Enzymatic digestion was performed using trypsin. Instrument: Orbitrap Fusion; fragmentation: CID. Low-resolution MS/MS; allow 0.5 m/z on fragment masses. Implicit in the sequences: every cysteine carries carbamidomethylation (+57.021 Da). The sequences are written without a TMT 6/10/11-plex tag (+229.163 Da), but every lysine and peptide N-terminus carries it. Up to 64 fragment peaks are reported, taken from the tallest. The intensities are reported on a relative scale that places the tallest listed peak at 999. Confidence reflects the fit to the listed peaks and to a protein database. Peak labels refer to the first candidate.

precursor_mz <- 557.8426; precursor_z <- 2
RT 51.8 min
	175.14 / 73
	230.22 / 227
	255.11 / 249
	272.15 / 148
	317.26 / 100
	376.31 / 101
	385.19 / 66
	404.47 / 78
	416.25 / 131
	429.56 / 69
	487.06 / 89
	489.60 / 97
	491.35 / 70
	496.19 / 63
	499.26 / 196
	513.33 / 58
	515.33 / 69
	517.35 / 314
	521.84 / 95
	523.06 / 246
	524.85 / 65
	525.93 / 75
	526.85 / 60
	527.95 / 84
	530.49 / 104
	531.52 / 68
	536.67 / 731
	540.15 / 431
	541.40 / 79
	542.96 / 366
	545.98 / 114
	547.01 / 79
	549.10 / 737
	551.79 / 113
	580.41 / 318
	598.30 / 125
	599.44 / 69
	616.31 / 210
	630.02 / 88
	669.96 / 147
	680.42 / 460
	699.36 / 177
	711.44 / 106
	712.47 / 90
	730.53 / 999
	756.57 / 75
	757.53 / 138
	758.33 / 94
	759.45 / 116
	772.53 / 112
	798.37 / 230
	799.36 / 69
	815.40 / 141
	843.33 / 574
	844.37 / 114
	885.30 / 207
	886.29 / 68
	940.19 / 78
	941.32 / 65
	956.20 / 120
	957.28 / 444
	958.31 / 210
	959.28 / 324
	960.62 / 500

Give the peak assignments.
730.53 -> b5 | 549.10 -> parent-H2O++ | 843.33 -> b6 | 517.35 -> b3 | 255.11 -> y2-NH3 | 798.37 -> y7 | 616.31 -> b4 | 499.26 -> y4 or b3-H2O | 272.15 -> y2 | 598.30 -> y5 | 844.37 -> b6 isotope | 711.44 -> y6 | 376.31 -> a2 | 317.26 -> b1 | 175.14 -> y1 | 799.36 -> y7 isotope | 385.19 -> y3

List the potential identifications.
SSLVNIPR [99%]

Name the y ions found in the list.
y1, y2, y3, y5, y6 and y7.

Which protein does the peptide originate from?
Secreted frizzled-related protein 3 (FRZB, Q92765), residues 225 to 232.